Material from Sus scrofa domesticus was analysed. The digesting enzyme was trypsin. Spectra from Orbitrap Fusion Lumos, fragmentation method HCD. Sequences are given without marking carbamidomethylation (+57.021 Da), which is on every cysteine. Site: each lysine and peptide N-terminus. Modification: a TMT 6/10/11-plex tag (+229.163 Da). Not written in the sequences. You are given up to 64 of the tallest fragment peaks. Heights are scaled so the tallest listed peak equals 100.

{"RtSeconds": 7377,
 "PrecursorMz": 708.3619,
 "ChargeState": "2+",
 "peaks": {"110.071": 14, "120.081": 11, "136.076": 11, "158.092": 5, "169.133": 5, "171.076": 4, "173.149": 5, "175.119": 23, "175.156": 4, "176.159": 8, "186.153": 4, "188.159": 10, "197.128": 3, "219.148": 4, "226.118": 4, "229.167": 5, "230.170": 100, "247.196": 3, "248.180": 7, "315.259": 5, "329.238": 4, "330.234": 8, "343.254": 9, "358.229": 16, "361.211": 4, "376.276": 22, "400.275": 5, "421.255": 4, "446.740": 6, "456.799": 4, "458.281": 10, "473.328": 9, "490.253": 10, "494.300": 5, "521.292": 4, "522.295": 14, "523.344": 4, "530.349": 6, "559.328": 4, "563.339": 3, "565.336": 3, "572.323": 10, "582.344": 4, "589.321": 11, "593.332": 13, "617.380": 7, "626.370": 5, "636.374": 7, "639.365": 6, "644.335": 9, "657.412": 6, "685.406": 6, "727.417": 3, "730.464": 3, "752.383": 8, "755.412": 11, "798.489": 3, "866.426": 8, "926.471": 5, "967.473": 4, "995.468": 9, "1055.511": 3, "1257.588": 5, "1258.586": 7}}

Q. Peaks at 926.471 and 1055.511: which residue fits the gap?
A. The interval measures 129.040 and matches glutamate (E), residue mass 129.043.

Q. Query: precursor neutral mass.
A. Using (m/z − 1.00728) × 2, the mass is 1414.709 Da.

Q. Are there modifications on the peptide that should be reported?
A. No, nothing to report.

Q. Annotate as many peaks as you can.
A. 175.119 y1 +R, 421.255 y3 +FV, 926.471 y7, 1055.511 y8 +E, 361.211 b1 +M, 490.253 b2 +E, 589.321 b3 +V, 752.383 b4 +Y, 866.426 b5 +N, 995.468 b6 +E, 158.092 y1-NH3, 967.473 a6, 120.081 immonium F, 136.076 immonium Y, 230.170 cleaved tag

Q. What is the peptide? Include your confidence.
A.
1. MEVYNEFVR, 99%

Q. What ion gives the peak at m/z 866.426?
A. At m/z 866.426: b5, corresponding to the first 5 residues (MEVYN), charge 1+.

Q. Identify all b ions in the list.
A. b1, b2, b3, b4, b5 and b6.

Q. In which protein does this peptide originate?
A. ATP-dependent RNA helicase (A0A481A8Q6), residues 355 to 363 (shared; other genes: 6).

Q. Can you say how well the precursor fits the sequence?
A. The theoretical value, m/z 708.3632, yields a relative error of -1.8 ppm.